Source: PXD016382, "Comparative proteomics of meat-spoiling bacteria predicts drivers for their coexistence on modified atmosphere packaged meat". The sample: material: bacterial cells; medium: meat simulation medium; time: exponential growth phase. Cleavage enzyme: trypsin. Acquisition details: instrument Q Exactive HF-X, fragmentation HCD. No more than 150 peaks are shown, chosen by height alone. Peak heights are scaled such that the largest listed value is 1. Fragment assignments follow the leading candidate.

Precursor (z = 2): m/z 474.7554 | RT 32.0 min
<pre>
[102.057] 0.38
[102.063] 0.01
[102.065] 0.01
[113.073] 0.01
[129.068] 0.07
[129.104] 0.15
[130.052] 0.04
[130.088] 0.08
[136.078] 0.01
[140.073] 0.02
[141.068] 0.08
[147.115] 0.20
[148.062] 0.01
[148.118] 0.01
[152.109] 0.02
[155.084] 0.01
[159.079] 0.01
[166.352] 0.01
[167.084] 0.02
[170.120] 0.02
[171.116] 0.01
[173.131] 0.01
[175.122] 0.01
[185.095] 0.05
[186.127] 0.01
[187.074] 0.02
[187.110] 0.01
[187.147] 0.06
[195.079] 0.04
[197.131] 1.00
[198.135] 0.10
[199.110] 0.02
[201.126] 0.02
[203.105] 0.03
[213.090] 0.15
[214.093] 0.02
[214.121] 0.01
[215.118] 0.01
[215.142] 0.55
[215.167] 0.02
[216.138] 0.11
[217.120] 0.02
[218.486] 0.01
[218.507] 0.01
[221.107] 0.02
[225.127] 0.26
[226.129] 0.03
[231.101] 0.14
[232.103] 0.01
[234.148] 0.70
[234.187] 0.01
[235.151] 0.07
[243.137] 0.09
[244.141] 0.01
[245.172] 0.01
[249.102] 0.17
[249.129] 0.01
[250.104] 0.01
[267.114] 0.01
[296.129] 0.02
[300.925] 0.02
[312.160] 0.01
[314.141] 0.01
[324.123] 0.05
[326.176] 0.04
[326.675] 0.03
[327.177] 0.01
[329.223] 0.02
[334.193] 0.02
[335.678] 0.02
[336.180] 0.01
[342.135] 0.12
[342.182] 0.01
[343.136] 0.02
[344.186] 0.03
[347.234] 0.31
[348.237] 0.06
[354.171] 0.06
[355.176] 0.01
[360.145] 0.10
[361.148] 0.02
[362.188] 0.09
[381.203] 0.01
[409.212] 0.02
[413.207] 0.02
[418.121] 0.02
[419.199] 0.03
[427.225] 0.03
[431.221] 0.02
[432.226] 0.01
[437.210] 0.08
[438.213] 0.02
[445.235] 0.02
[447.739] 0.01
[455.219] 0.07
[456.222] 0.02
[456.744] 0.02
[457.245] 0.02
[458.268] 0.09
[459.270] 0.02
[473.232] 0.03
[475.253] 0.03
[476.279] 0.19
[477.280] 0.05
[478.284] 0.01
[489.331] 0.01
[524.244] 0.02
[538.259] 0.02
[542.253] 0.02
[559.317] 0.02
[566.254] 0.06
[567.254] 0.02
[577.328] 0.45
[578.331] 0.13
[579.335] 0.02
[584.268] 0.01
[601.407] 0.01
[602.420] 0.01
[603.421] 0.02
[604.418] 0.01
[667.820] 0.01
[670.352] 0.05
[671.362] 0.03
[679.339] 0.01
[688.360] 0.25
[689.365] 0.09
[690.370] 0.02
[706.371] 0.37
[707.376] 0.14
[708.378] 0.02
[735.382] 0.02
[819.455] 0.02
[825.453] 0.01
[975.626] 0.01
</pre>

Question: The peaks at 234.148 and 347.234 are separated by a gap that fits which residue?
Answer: Difference 113.086, in line with leucine or isoleucine (L/I) (residue mass 113.084).

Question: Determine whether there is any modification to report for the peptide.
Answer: No.

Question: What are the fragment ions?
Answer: 147.12 [y1] | 234.15 [y2] | 347.23 [y3] | 577.33 [y5] | 706.37 [y6] | 819.46 [y7] | 243.14 [b2] | 129.10 [y1-18] | 130.09 [y1-17] | 216.14 [y2-18] | 217.12 [y2-17] | 329.22 [y3-18] | 458.27 [y4-18] | 559.32 [y5-18] | 688.36 [y6-18] | 225.13 [b2-18] | 354.17 [b3-18] | 455.22 [b4-18] | 584.27 [b5-18] | 102.06 [a1] | 215.14 [a2] | 344.19 [a3] | 173.13 [int IS-28] | 201.13 [int IS] | 203.11 [int ET-28] | 213.09 [int ET-18] | 231.10 [int ET] | 342.14 [int ETE-18] | 360.15 [int ETE] | 431.22 [int TEIS] | 473.23 [int LETE] | 148.12 [y1 isotope] | 214.09 [int ET-18 isotope] | 226.13 [b2-18 isotope] | 232.10 [int ET isotope] | 235.15 [y2 isotope] | 244.14 [b2 isotope] | 343.14 [int ETE-18 isotope] | 348.24 [y3 isotope] | 355.18 [b3-18 isotope] | 361.15 [int ETE isotope] | 432.23 [int TEIS isotope] | 456.22 [b4-18 isotope] | 459.27 [y4-18 isotope] | 578.33 [y5 isotope] | 579.34 [y5 2nd isotope] | 689.37 [y6-18 isotope] | 690.37 [y6-18 2nd isotope] | 707.38 [y6 isotope] | 708.38 [y6 2nd isotope]

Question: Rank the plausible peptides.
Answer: ELETEISK (0.99)